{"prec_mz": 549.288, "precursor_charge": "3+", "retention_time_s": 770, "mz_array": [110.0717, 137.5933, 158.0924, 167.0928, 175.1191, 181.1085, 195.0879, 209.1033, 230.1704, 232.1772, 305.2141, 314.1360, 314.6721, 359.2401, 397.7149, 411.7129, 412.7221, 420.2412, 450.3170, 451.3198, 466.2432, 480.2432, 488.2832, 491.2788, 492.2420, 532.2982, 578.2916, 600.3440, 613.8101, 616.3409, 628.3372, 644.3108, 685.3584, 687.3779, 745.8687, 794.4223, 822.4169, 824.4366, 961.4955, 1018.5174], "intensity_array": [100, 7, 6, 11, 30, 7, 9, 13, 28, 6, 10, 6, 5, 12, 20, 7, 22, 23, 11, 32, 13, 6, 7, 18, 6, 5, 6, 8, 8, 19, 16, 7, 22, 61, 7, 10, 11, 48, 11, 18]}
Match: (+304.21)-DAHGHHAQEALR
Probability: 99%
Modified residues: a TMTpro tag on the N-terminus; Elemental formula: C63[13C]7H109N23[15N]2O21; Monoisotopic mass: 1644.8405 Da; Share of listed intensity explained: 79%
Fragment matches: 110.0717 Imm-H; 158.0924 y1-NH3; 167.0928 internal HG-CO; 175.1191 y1; 181.1085 internal AH-CO; 195.0879 internal HG; 209.1033 internal AH; 305.2141 tag ion; 314.6721 b3^2; 359.2401 y3; 411.7129 b5^2; 412.7221 y7^2; 420.2412 b1; 480.2432 b6^2; 488.2832 y4; 491.2788 b2; 578.2916 y10^2; 600.3440 a3; 613.8101 y11^2; 616.3409 y5; 628.3372 b3; 644.3108 b9^2; 685.3584 b4; 687.3779 y6; 794.4223 a5; 822.4169 b5; 824.4366 y7; 961.4955 y8; 1018.5174 y9

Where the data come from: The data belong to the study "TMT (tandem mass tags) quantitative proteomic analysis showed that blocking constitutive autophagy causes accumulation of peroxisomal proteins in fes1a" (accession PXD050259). The specimen is from Arabidopsis thaliana. Nine-day-old seedlings were lysed in SDT buffer, digested with trypsin by FASP, and 100 µg peptides per sample were TMT-labelled. The pooled peptides were fractionated and analysed by LC-MS/MS on a Q Exactive HF. Proteins were subjected to digestion with trypsin. Fragmentation: HCD; instrument: Q Exactive HF.